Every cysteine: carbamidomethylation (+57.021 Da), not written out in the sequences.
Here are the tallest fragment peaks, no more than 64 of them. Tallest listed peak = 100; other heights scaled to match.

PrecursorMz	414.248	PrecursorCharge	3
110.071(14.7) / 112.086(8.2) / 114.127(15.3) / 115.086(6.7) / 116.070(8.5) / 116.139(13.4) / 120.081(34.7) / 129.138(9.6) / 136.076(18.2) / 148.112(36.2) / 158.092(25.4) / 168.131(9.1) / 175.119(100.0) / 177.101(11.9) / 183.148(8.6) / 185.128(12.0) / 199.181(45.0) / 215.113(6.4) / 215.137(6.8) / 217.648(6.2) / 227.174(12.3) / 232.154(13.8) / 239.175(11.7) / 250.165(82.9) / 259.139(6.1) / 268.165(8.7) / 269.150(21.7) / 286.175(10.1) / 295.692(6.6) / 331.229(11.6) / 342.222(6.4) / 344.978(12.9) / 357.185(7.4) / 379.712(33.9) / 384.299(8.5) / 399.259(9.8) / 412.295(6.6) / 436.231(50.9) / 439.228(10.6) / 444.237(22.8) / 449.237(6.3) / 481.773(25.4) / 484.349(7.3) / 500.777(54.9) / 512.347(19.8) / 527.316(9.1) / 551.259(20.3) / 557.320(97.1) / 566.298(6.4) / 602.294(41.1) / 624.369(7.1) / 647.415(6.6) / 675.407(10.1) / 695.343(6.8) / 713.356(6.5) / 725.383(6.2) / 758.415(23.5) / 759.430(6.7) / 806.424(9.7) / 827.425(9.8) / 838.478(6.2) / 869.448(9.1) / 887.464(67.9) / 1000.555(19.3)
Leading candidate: (+28.03)-VIIEK(+28.03)YYTR
P(correct): 90%
Elemental formula: C60H97N13O15; Calculated mass: 1239.7227 Da; Share of listed intensity explained: 53%; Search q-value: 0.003; Precursor neutral mass: 1239.722 Da
Annotation:
m/z 175.12: y1
m/z 439.23: y3
m/z 602.29: y4
m/z 758.42: y5
m/z 379.71: y5(2+)
m/z 887.46: y6
m/z 444.24: y6(2+)
m/z 1000.56: y7
m/z 500.78: y7(2+)
m/z 557.32: y8(2+)
m/z 158.09: y1-NH3
m/z 259.14: y2-NH3
m/z 869.45: y6-H2O
m/z 199.18: int II-CO
m/z 227.17: int II
m/z 268.17: int EK(+28.03)-H2O
m/z 286.18: int EK(+28.03)
m/z 399.26: int IEK(+28.03)
m/z 449.24: int EK(+28.03)Y
m/z 512.35: int IIEK(+28.03)
m/z 112.09: Imm-R-NH3
m/z 136.08: Imm-Y

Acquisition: Sample from Mus musculus. Experimental condition: strain: C57BL/6; material: primary cortical neurons (embryonic, 7 days in vitro); medium: neurobasal medium with B27; extract: N-terminal peptide enrichment (TAILS); fraction: fraction 2. Digestion protease: trypsin. Measured on LTQ Orbitrap (HCD).